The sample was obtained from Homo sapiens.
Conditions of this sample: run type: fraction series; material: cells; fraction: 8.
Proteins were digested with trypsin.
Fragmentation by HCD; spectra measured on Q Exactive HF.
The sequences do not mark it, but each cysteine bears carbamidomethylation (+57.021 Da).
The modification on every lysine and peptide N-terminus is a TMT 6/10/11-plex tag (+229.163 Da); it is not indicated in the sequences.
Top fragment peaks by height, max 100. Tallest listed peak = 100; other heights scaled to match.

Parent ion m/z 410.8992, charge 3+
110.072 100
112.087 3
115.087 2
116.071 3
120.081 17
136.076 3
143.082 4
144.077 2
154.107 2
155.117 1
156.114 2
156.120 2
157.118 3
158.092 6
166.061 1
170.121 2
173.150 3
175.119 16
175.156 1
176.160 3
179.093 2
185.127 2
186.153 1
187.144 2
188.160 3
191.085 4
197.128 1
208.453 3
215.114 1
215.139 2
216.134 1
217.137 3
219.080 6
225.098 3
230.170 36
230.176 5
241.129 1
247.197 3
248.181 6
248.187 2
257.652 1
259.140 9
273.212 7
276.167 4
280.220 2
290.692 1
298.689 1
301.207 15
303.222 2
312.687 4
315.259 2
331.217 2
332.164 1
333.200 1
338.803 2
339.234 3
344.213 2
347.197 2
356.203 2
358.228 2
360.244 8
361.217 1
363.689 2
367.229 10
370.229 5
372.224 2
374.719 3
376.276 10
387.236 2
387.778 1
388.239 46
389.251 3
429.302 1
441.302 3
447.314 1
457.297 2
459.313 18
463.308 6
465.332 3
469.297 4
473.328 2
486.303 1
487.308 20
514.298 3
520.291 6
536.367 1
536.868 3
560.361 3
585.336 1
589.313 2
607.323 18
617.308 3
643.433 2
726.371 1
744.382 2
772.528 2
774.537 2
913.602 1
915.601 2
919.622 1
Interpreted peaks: 175.119: y1 | 276.167: y2 | 389.251: y3 | 520.291: y4 | 607.323: y5 | 744.382: y6 | 301.207: b1 | 388.239: b2 | 487.308: b3 | 312.687: b4(2+) | 356.203: b5(2+) | 158.092: y1-17 | 259.140: y2-17 | 372.224: y3-17 | 589.313: y5-18 | 726.371: y6-18 | 363.689: y6-18(2+) | 370.229: b2-18 | 469.297: b3-18 | 347.197: b5-18(2+) | 273.212: a1 | 360.244: a2 | 459.313: a3 | 187.144: int IT-28 | 191.085: int SM-28 | 197.128: int IT-18 | 215.139: int IT | 219.080: int SM | 225.098: int HS | 332.164: int SMI | 110.072: immonium H | 112.087: immonium R-17 | 230.170: tag ion
Potential peptides:
1. ASVHSMITR	near certain
Molecular formula: C49[13C]4H92N15[15N]O15S | Monoisotopic mass: 1229.6753 Da | Backbone bonds with an ion: 8 of 8 | Taxon: Homo sapiens | Precursor neutral mass: 1229.676 Da | Order taken from the database: none